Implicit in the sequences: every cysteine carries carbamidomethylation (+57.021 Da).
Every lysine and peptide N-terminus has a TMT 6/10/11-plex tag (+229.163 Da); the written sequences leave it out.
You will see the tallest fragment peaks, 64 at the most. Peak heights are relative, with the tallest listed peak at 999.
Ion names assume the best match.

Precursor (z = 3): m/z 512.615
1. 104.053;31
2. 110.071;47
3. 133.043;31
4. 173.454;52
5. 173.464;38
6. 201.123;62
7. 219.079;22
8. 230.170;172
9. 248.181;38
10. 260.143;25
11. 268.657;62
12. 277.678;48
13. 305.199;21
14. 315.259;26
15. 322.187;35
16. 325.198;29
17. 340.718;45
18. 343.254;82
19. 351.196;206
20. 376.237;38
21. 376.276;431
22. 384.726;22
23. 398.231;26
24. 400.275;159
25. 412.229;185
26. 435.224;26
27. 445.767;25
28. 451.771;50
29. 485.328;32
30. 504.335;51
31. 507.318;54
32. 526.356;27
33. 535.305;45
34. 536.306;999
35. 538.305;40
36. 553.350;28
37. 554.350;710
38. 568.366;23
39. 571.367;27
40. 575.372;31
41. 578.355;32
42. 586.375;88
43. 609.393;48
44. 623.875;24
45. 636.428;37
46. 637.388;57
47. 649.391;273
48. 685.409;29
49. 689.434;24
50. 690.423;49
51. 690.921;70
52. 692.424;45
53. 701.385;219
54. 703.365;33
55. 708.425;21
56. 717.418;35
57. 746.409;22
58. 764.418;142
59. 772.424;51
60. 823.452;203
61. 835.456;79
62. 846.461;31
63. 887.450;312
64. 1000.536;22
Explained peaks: 376.276 [y1] | 536.306 [y2] | 268.657 [y2++] | 649.391 [y3] | 325.198 [y3++] | 764.418 [y4] | 835.456 [y5] | 343.254 [b1] | 400.275 [b2] | 554.350 [b4] | 701.385 [b5] | 772.424 [b6] | 887.450 [b7] | 1000.536 [b8] | 260.143 [y2-NH3++] | 746.409 [y4-H2O] | 637.388 [b5-CH4SO] | 708.425 [b6-CH4SO] | 823.452 [b7-CH4SO] | 315.259 [a1] | 526.356 [a4] | 219.079 [int. M[+15.9949]A] | 104.053 [imm(M)] | 133.043 [imm(C(cam))] | 230.170 [tag ion]
First choice: LGPGM[+15.9949]ADICK
P(correct): 99%
Close rivals: nothing close
Monoisotopic mass: 1534.8253 Da; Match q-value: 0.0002; Source protein: Prosaposin (PSAP, P07602); Location: 233-242; Taxon: Homo sapiens
Further peaks fit a co-eluting peptide: IAATMENAQK, charge 3, m/z 512.29; its peaks: 485.328 [b3] | 504.335 [y2] | 575.372 [y3] | 586.375 [b4] | 717.418 [b5] | 846.461 [b6]

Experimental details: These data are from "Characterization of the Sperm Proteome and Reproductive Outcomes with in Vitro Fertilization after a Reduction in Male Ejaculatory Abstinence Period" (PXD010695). Origin (species): Homo sapiens. Recorded for this sample: material: sperm from semen; clinical group: normal. Peptides were generated by digestion with trypsin. Fragmentation was carried out by HCD, with Orbitrap Fusion as the instrument.